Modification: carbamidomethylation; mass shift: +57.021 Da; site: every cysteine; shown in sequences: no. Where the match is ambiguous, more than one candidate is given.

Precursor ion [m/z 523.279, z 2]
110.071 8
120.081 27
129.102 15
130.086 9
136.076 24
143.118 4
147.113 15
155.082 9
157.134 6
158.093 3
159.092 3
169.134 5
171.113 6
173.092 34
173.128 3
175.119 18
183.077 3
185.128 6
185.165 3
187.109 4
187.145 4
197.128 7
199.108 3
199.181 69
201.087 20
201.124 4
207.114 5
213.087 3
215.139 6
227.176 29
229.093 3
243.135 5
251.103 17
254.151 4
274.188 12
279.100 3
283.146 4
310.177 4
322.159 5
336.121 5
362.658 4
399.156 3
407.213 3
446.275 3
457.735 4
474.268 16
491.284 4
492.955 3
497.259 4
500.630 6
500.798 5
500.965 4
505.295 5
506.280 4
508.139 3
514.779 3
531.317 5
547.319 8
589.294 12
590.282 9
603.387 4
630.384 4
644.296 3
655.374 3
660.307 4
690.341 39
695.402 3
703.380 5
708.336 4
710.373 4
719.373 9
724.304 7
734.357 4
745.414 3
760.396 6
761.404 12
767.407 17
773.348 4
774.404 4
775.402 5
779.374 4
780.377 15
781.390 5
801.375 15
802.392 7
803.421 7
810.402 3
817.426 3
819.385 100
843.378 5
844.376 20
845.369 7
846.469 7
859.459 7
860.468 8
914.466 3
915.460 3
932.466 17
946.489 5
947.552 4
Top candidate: LLETDAEVR
ID confidence: firm, 99%
Other candidates: nothing close
Formula: C44H76N12O17
Calculated monoisotopic mass: 1044.5451 Da
Explained intensity: 37%
Bonds covered: 7 of 8
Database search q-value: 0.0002
Annotation: y1-NH3 = 158.093, y1 = 175.119, a2 = 199.181, b2 = 227.176, y2 = 274.188, y8-H2O 2+ = 457.735, y4 = 474.268, y5 = 589.294, y6 = 690.341, y7-H2O = 801.375, y7 = 819.385, y8-H2O = 914.466, y8 = 932.466

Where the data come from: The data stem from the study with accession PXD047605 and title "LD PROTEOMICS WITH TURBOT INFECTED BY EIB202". Source organism: Scophthalmus maximus. Turbot were injected intraperitoneally with PBS, live Edwardsiella piscicida EIB202, or inactivated EIB202 to test how immune stimulation changes the liver lipid droplet proteome. Liver lipid droplets were isolated 48 hours after injection and analysed by label-free quantitative proteomics. The sample: material: liver lipid droplets; time: 48 hours post-injection; treatment: PBS injection (control). Proteins were proteolysed with trypsin. Precursors were fragmented using HCD; instrument: Q Exactive HF.